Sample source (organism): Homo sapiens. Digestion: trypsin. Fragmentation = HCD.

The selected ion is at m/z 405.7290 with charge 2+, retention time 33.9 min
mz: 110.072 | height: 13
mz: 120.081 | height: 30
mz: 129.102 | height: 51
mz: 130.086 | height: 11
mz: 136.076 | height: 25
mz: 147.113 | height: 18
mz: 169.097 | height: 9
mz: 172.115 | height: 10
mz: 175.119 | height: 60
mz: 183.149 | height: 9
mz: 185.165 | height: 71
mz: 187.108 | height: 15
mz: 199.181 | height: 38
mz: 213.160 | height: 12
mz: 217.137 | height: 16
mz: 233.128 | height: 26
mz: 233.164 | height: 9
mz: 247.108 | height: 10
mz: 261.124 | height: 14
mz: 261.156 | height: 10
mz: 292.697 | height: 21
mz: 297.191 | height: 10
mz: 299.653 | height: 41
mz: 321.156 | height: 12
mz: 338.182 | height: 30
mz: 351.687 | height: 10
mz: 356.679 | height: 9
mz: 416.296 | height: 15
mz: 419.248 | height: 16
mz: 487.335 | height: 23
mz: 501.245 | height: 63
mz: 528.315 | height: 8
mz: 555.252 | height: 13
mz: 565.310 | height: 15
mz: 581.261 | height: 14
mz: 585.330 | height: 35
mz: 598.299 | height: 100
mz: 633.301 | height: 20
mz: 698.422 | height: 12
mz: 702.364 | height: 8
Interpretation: IVPYYR - fairly high
Elemental formula: C40H59N9O9; Order taken from the database: I1-V2
What each peak is:
175.119  y1
338.182  y2
501.245  y3
598.299  y4
299.653  y4^2+
213.160  b2
321.156  y2-17
185.165  a2
233.128  int(PY-28)
261.124  int(PY)
136.076  imm. Y